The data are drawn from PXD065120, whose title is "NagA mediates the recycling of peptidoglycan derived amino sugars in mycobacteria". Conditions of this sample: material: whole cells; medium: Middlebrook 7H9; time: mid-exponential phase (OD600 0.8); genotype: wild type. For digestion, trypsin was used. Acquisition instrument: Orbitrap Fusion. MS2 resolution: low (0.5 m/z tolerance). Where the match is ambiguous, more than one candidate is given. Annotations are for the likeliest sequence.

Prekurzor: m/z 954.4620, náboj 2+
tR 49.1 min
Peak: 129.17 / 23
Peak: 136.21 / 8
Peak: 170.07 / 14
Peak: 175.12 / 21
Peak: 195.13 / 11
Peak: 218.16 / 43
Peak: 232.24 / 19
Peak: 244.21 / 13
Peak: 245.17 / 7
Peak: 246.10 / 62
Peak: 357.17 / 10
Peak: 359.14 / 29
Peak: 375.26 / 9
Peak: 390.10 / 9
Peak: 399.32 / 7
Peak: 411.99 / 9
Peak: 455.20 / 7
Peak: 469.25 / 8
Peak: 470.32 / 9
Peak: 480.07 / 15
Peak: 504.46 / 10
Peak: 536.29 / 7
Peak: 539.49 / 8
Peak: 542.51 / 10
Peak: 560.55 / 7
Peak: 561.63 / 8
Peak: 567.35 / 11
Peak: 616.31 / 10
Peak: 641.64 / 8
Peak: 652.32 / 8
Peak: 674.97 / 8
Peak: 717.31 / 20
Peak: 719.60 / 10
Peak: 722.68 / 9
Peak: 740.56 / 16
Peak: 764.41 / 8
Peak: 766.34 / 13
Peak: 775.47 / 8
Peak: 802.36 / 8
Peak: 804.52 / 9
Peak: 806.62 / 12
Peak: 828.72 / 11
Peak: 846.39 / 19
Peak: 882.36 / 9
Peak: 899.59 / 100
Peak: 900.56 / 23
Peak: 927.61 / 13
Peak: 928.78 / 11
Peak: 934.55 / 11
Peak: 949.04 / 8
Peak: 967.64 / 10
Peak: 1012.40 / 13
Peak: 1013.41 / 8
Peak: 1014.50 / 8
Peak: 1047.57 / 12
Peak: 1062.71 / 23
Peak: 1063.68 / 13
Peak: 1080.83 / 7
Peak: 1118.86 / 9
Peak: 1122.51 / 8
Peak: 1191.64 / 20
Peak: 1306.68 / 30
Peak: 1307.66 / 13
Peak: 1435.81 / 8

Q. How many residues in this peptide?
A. Residues: 17.

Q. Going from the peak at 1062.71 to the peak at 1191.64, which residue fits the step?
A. Delta = 128.93; match: glutamate (E) (residue mass 129.04).

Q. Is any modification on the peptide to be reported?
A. No.

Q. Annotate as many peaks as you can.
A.
175.12: y1+
375.26: y3+
802.36: y8+
899.59: y9+
1062.71: y10+
1191.64: y11+
1306.68: y12+
775.47: y14++
359.14: b3+
717.31: b6+
846.39: b7+
357.17: y3-H2O+
470.32: y4-H2O+
218.16: a2+
246.10: b2+ or y2+
136.21: imm Y
900.56: y9+ iso1
1063.68: y10+ iso1
1307.66: y12+ iso1

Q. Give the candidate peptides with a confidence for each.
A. NMIDKDEYPATAAIEAR (very strong)